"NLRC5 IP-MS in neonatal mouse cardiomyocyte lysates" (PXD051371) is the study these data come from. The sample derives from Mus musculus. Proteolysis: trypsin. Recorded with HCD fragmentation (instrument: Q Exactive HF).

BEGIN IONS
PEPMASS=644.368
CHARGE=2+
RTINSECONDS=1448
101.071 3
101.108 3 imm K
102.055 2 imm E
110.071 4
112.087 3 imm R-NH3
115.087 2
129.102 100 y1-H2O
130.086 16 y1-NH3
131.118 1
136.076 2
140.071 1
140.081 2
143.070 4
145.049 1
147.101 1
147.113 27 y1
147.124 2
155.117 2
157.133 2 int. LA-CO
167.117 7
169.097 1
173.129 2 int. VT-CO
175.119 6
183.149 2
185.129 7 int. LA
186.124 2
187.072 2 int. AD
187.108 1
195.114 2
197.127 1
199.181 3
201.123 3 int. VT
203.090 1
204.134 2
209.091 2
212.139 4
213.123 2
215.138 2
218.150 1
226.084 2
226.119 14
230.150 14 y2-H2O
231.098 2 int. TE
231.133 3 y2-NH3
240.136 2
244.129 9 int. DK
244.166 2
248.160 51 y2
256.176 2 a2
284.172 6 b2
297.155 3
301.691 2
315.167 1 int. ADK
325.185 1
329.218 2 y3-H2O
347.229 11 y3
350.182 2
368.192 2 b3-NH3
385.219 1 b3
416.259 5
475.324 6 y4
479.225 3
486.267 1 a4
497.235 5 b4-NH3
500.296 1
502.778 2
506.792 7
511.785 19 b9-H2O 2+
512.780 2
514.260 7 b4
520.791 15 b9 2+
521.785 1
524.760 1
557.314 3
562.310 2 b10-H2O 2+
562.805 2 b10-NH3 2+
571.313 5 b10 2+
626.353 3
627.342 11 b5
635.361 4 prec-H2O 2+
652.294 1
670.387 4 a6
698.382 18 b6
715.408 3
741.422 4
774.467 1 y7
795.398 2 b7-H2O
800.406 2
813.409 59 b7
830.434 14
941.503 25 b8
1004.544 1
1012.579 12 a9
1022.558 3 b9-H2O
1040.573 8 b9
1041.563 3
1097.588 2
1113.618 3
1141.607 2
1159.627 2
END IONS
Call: (+27.99)-VRTELADKVTK
Confidence: 90%
Modifications: formylation on the N-terminus; Theoretical neutral mass: 1286.7194 Da; Bonds covered: 9 of 10; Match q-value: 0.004; Taxon: Mus musculus; Neutral mass: 1286.721 Da